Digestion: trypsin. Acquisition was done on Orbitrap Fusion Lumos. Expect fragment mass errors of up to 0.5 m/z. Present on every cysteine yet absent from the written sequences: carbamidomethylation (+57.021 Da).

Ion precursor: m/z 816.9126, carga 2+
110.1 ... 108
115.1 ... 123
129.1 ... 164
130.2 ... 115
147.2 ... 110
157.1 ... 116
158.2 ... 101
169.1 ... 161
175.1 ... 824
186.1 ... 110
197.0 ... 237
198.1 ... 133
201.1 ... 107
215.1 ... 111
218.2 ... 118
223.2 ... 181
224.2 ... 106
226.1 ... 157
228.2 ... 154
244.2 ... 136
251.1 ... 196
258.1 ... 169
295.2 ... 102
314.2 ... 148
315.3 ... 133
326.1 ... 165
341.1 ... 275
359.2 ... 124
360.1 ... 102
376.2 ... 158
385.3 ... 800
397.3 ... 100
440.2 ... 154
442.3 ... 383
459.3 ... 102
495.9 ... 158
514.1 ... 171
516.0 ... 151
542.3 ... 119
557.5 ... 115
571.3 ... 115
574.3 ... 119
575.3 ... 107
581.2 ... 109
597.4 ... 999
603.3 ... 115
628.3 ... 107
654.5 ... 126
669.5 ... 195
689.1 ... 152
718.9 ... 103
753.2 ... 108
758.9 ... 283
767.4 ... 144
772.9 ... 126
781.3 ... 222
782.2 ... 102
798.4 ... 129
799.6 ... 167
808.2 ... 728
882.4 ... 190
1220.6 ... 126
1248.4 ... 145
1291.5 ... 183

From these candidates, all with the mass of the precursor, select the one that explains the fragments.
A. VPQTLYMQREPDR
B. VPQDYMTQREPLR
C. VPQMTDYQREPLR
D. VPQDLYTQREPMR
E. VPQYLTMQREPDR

B
Matches (b and y ions) = 6 for A, 13 for B, 10 for C, 8 for D and 6 for E.

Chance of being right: 99%
Ion assignments: y1-H2O at 157.1 | a2 at 169.1 | y1 at 175.1 | b2 at 197.0 | y3 at 385.3 | b4 at 440.2 | y4 at 514.1 | y8(2+) at 516.0 | y9(2+) at 597.4 | b5 at 603.3 | y11(2+) at 718.9 | y12(2+) at 767.4 | y6 at 798.4 | parent-H2O(2+) at 808.2 | y7-NH3 at 882.4 | b10 at 1248.4